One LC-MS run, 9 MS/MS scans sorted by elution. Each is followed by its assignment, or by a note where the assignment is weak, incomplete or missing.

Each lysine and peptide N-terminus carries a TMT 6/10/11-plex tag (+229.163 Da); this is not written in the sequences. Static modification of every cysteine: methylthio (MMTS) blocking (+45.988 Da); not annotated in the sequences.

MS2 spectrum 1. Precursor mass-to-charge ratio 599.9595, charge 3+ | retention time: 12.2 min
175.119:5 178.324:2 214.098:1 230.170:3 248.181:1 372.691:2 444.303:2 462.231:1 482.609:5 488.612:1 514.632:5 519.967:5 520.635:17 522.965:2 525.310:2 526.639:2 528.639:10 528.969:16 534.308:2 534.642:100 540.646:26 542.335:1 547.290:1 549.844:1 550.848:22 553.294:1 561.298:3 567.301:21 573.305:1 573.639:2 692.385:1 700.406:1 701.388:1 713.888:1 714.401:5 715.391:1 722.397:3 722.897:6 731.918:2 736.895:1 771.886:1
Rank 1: TTKS[+79.9663]GS[+79.9663]RGTER (25%); else T[+79.9663]TKSGS[+79.9663]RGTER (20%); else TT[+79.9663]KSGS[+79.9663]RGTER (10%)
Peak labels for the leading candidate: y1 at 175.119; tag ion at 230.170; y7-H3PO4++ at 372.691; y4 at 462.231; prec-H3PO4+++ at 567.301

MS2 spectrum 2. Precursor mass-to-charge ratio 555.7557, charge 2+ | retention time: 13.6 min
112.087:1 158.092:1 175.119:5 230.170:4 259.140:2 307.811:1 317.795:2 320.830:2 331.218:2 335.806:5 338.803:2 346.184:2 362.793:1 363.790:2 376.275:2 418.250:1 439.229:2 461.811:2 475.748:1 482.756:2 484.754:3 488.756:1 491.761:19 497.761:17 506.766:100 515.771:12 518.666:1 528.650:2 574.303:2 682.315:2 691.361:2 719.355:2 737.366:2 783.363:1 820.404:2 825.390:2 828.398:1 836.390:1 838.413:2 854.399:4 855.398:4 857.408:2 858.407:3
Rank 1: TSSS[+79.9663]YTR (40%); else TSS[+79.9663]SYTR (25%)
Peak labels for the leading candidate: imm. R-NH3 at 112.087; y1-NH3 at 158.092; y1 at 175.119; tag ion at 230.170; y2-NH3 at 259.140; b1 at 331.218; b2 at 418.250; y3 at 439.229; prec-H3PO4++ at 506.766; b4-H3PO4 at 574.303; y6-H3PO4 at 682.315; b5-H3PO4 at 737.366; b6-H3PO4 at 838.413

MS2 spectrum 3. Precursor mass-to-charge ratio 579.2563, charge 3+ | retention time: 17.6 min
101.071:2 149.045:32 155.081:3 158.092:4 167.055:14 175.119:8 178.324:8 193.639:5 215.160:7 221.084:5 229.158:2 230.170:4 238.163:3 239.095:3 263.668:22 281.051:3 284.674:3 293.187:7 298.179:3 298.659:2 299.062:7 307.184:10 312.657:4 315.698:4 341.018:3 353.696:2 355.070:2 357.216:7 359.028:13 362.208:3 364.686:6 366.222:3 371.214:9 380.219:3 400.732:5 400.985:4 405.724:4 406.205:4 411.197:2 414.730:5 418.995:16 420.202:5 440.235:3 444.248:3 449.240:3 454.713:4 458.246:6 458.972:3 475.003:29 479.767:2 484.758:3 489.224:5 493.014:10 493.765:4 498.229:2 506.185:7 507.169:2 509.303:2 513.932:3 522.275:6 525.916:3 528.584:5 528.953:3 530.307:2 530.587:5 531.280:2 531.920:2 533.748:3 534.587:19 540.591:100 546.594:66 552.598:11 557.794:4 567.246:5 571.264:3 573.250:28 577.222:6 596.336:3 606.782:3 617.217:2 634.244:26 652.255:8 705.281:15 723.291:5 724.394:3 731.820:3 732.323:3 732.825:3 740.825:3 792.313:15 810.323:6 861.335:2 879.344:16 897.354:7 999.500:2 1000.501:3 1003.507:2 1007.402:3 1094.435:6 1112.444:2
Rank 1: unknown

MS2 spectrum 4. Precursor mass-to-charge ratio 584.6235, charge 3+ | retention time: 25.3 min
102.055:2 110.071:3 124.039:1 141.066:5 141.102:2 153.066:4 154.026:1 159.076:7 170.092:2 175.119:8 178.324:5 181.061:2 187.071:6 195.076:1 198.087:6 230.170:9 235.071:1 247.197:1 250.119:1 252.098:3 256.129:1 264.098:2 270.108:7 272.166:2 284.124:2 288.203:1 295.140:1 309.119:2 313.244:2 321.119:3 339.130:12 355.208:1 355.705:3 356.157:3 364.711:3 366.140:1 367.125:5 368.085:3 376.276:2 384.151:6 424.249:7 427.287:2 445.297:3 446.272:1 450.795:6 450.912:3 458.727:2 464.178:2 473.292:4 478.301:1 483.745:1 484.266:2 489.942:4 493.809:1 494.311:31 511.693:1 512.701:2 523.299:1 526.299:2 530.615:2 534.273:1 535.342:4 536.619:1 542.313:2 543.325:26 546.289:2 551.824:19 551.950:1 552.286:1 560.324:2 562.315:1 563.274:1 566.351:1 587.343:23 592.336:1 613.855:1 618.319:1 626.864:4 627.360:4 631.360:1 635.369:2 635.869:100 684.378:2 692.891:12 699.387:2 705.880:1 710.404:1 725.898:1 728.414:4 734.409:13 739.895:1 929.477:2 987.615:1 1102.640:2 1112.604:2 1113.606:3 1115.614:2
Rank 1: not identified

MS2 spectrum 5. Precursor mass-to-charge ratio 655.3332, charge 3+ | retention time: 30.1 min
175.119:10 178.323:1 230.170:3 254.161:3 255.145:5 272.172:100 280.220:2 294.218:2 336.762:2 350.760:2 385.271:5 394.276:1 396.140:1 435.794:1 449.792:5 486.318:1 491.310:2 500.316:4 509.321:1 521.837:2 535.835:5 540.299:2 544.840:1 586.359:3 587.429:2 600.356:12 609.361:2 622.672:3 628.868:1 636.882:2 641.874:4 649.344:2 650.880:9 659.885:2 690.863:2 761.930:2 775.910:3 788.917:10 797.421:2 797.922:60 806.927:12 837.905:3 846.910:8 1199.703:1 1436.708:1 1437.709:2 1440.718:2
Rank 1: not identified

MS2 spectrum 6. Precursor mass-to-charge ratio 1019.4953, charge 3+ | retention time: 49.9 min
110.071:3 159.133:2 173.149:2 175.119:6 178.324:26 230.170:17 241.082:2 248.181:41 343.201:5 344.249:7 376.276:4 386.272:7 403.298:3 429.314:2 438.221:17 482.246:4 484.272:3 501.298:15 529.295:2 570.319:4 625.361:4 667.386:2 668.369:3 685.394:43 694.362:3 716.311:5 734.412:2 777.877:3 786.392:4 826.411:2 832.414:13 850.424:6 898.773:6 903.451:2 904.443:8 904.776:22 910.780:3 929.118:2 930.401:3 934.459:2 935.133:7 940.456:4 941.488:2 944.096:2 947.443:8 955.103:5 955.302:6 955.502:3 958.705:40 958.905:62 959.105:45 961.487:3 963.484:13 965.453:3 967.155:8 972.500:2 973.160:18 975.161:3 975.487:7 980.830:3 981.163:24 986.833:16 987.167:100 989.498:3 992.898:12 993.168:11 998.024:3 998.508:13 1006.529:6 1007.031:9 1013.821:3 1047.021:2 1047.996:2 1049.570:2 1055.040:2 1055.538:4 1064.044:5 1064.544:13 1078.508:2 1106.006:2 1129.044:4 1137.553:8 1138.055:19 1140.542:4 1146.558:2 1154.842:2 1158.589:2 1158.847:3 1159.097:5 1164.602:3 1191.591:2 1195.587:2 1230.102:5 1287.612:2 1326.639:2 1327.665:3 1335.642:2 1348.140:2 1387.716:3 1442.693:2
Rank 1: unidentified

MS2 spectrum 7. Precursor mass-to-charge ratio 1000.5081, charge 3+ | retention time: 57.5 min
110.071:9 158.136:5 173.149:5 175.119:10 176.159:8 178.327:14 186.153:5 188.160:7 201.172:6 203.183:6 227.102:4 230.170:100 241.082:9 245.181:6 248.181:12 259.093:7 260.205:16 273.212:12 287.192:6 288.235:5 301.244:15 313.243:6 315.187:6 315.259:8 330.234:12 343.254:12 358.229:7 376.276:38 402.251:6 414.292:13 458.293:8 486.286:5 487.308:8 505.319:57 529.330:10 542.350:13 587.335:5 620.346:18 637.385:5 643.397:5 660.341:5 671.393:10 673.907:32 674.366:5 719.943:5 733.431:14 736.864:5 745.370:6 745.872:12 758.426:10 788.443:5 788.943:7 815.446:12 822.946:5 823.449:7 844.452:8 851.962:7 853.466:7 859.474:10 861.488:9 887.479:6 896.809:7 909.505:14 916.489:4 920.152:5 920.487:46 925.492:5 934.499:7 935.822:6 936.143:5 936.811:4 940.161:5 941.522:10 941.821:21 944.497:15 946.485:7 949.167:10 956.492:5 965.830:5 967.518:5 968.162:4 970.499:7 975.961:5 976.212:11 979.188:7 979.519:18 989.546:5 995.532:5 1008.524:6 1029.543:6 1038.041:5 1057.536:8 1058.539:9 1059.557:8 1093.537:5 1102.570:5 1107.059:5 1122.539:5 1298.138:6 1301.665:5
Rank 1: none found

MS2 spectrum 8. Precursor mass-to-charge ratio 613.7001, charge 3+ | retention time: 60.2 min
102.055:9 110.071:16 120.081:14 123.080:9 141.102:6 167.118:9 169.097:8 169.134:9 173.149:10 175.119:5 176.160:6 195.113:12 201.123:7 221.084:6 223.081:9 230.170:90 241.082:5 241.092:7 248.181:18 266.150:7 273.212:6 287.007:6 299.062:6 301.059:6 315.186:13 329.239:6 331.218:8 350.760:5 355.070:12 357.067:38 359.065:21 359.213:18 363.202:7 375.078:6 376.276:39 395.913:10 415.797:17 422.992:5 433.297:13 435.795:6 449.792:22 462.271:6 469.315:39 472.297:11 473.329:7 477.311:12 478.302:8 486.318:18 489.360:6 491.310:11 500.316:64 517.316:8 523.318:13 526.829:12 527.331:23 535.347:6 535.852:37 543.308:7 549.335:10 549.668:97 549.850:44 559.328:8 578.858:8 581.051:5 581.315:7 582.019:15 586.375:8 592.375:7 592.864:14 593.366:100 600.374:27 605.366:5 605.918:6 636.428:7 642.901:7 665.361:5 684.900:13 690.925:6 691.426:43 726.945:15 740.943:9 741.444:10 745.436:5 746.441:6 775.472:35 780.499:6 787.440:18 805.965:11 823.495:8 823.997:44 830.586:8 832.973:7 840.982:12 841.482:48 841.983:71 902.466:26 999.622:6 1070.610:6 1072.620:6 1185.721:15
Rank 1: ELSLDDFKGK (85%)
Chemical formula: C75[13C]12H142N15[15N]3O24
Share of listed intensity explained: 20%
Cleavages seen: 7 of 9
Peak labels: imm. E at 102.055; imm. F at 120.081; tag ion at 230.170; a1 at 331.218; b1 at 359.213; y1 at 376.276; y2 at 433.297; y4++ at 469.315; b2 at 472.297; y5++ at 526.829; b3 at 559.328; y9++ at 740.943; y9++ isotope at 741.444; b5 at 787.440; b6 at 902.466

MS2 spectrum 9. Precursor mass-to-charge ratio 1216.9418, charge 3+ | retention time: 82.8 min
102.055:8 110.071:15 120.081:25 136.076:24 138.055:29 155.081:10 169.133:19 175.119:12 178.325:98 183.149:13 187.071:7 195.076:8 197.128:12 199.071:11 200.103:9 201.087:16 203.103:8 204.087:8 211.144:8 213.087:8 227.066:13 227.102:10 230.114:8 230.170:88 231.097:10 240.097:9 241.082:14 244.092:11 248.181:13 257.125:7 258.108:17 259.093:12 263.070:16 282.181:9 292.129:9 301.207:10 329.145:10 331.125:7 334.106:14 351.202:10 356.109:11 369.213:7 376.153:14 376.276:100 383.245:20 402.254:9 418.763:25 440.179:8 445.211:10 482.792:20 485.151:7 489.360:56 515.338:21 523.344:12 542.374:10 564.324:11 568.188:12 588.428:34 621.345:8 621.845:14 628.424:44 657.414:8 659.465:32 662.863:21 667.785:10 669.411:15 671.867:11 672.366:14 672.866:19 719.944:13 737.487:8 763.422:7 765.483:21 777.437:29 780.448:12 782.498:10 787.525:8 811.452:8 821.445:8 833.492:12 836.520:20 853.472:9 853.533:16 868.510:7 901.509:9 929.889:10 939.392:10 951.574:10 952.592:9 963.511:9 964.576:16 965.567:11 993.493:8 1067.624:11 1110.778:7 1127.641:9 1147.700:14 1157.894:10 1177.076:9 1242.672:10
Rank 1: no peptide assigned

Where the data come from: The sample derives from Mus musculus. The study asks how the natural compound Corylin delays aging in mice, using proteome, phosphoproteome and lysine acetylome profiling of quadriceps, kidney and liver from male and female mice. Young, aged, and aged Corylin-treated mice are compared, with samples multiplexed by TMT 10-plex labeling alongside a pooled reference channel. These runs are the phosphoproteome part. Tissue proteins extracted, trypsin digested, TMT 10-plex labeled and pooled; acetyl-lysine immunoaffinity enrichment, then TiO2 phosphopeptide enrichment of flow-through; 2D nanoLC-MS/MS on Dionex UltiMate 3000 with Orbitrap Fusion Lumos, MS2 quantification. Experimental condition: strain: C57BL/6J; material: quadriceps muscle; extract: TiO2 phosphopeptide enrichment (acetyl-lysine flow-through); sex: male; mixed groups: young, aged, aged + Corylin, pooled reference. Proteins were proteolysed with trypsin. MS used: Orbitrap Fusion Lumos.